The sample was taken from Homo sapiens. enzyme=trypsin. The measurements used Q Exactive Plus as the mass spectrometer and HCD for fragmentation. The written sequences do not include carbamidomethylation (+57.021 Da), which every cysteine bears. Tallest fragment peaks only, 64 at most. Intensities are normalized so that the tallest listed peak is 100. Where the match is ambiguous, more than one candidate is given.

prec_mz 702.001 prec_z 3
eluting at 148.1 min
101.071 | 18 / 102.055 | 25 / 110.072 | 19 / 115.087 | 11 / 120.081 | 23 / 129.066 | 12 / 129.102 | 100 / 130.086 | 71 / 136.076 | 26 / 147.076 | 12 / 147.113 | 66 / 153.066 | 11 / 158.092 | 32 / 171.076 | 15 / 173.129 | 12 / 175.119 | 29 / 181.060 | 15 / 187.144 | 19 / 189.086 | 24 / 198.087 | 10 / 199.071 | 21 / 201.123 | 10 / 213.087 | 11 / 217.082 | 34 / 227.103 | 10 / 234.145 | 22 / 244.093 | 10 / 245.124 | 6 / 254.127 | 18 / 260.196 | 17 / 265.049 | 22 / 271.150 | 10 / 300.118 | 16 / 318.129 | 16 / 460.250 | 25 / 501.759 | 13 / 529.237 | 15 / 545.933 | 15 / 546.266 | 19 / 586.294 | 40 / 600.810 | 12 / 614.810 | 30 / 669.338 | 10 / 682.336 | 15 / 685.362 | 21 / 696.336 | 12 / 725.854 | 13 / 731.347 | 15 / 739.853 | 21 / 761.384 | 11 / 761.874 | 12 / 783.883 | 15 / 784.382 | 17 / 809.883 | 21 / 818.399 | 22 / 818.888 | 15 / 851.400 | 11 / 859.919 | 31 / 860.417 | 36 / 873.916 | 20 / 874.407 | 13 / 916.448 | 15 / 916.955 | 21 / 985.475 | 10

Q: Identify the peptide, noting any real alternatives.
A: NREELGFRPEYSAS(+79.97)QLK
Assignment confidence: 0.90
Competing matches: NREELGFRPEYS(+79.97)ASQLK (confidence 0.05)

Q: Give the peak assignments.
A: immonium Q = 101.071 | immonium E = 102.055 | immonium F = 120.081 | y1-H2O+ = 129.102 | y1-NH3+ = 130.086 | immonium Y = 136.076 | y1+ = 147.113 | b2-NH3+ = 254.127 | y2+ = 260.196 | b2+ = 271.150 | b8++ = 501.759 | b4+ = 529.237 | internal-RPEY = 546.266 | b10++ = 614.810 | precursor-H3PO4+++ = 669.338 | b11++ = 696.336 | b12-NH3++ = 731.347 | b12++ = 739.853 | b14-H3PO4++ = 809.883 | b15-H3PO4++ = 873.916 | b8-NH3+ = 985.475

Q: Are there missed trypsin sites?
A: 1 missed: after R2.

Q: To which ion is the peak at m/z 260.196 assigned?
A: The signal at m/z 260.196 is annotated y2+: the last 2 residues (LK), charge 1+.

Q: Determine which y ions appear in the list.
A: y1 and y2.